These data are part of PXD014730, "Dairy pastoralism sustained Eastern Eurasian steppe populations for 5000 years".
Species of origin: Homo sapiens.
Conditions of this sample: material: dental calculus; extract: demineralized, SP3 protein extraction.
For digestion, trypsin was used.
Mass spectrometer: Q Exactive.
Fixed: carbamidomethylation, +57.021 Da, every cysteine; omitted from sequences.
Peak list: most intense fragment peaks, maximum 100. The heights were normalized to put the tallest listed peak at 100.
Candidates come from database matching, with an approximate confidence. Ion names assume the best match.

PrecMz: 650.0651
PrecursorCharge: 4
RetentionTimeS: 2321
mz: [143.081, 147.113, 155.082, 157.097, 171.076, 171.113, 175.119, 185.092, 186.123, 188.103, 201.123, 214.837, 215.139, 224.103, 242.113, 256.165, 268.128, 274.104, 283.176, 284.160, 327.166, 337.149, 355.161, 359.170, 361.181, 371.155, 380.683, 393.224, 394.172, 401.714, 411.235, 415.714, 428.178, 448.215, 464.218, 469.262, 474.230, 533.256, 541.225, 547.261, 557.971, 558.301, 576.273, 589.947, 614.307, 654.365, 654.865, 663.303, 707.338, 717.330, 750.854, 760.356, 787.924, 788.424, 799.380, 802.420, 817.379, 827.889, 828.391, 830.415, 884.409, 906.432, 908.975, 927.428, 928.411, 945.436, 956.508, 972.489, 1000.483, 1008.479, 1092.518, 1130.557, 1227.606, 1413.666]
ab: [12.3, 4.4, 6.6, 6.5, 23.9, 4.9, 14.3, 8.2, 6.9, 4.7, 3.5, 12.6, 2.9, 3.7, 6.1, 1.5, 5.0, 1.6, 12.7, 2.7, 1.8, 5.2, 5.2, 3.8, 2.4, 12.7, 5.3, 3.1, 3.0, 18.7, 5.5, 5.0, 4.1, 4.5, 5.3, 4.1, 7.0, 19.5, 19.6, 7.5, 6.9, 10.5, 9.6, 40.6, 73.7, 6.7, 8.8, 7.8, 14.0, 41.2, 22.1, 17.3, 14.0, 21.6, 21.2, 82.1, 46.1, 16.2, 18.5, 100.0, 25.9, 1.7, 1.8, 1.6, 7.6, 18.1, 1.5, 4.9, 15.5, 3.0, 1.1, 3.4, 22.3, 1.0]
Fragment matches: 175.119 y1 | 361.181 y3 | 448.215 y4 | 576.273 y6 | 663.303 y7 | 760.356 y8 | 380.683 y8^2 | 817.379 y9 | 945.436 y10 | 1130.557 y12 | 1227.606 y13 | 614.307 y13^2 | 1413.666 y15 | 707.338 y15^2 | 750.854 y16^2 | 799.380 y17^2 | 533.256 y17^3 | 827.889 y18^2 | 884.409 y19^2 | 589.947 y19^3 | 547.261 b5 | 717.330 b7 | 359.170 b7^2 | 830.415 b8 | 415.714 b8^2 | 1000.483 b10 | 927.428 y10-H2O | 928.411 y10-NH3 | 464.218 y10-H2O^2 | 802.420 a8 | 972.489 a10 | 143.081 int. P(ox)G-CO | 155.082 int. GP | 157.097 int. PS-CO | 171.076 int. P(ox)G | 171.113 int. GL | 185.092 int. PS | 186.123 int. GK | 224.103 int. GPS-H2O | 242.113 int. GPS | 268.128 int. P(ox)GP | 274.104 int. SGE | 283.176 int. PGK | 284.160 int. P(ox)GL | 355.161 int. P(ox)GPS | 371.155 int. PSGE | 411.235 int. PGKQ | 541.225 int. P(ox)GPSGE | 828.391 y18^2 13C
Suggested sequence: GERGFP(ox)GLP(ox)GPSGEPGKQGPSGASGER
ID confidence: 75%
Lower-ranked matches: other (prob. 25%)